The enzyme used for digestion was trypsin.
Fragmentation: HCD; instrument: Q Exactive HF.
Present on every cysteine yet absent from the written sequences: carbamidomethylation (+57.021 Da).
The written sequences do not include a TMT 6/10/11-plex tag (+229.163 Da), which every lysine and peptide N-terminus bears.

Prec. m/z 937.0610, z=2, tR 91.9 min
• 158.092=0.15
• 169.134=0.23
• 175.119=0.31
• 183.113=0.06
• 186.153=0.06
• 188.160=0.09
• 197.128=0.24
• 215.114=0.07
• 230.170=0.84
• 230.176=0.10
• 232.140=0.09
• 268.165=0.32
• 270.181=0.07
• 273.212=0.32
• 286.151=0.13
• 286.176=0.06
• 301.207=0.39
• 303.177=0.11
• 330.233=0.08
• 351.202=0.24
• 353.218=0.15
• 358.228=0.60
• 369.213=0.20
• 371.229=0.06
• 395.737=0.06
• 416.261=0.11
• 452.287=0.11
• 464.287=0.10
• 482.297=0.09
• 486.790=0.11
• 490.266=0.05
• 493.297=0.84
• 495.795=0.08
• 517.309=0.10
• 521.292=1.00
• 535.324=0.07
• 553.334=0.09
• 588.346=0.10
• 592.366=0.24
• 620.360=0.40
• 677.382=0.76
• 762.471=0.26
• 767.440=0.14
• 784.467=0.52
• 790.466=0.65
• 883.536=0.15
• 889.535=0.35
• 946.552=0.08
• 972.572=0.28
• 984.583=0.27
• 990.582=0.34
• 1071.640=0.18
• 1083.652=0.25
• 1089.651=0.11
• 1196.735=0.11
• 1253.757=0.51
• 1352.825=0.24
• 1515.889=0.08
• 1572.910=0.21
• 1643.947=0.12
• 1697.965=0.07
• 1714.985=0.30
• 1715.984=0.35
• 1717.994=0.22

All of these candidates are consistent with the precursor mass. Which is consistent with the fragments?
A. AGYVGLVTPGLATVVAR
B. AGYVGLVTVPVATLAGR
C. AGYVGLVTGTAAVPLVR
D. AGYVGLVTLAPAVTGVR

Candidate B, AGYVGLVTVPVATLAGR.

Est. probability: 99%
Fragment assignments:
158.092 y1-NH3
169.134 internal VP-CO
175.119 y1
197.128 internal VP
215.114 y2-NH3
230.170 intact tag
232.140 y2
268.165 internal PVA
270.181 internal VGL
273.212 a1
286.151 y3-NH3
286.176 internal ATL
301.207 b1
303.177 y3
330.233 a2
358.228 b2
369.213 internal PVAT
371.229 internal GLVT
416.261 y4
482.297 internal PVATL
493.297 a3
517.309 y5
521.292 b3
553.334 internal PVATLA
588.346 y6
592.366 a4
620.360 b4
677.382 b5
762.471 a6
767.440 y8-NH3
784.467 y8
790.466 b6
883.536 y9
889.535 b7
972.572 b8-H2O
984.583 y10
990.582 b8
1071.640 b9-H2O
1083.652 y11
1089.651 b9
1196.735 y12
1253.757 y13
1352.825 y14
1515.889 y15
1572.910 y16